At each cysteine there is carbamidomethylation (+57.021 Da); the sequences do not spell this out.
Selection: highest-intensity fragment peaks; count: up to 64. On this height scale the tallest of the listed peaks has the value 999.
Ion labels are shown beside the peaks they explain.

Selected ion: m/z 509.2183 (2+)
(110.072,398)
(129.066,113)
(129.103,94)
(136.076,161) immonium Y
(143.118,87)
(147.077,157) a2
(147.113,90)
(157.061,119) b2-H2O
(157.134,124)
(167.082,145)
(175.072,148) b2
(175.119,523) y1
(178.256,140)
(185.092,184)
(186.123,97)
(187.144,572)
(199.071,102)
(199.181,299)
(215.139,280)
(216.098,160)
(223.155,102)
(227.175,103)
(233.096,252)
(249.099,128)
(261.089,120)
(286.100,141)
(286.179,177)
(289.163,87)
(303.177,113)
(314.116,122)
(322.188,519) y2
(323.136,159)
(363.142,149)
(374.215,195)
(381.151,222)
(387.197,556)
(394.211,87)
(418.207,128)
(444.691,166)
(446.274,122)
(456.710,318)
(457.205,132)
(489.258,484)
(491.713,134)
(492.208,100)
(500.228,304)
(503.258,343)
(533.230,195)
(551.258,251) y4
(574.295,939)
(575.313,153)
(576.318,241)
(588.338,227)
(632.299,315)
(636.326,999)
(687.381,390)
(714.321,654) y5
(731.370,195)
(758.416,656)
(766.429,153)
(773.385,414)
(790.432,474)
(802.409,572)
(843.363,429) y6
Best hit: SSEYNDFR
Match confidence: very strong
Modifications: none
Elemental formula: C43H60N12O17
Precursor mass error: +2.1 ppm
Bond coverage: 5 of 7
Taxon: Moorella thermoacetica
Neutral mass: 1016.422 Da
Order taken from the database: N5-D6
Likely co-fragmented peptide: EMALAEAQR (2+), giving 261.089 [b2], 303.177 [y2], 374.215 [y3], 503.258 [y4], 574.295 [y5], 687.381 [y6], 758.416 [y7]

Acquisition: The sample material stems from Moorella thermoacetica ATCC 39073. Proteomics of the Moorella thermoacetica-CdS photosynthetic biohybrid system, aiming to clarify electron transport, CO2 fixation and energy production. Sample conditions: strain: ATCC 39073. For digestion, trypsin was used. Peptides were fragmented with HCD and the spectra were recorded on Orbitrap Fusion Lumos.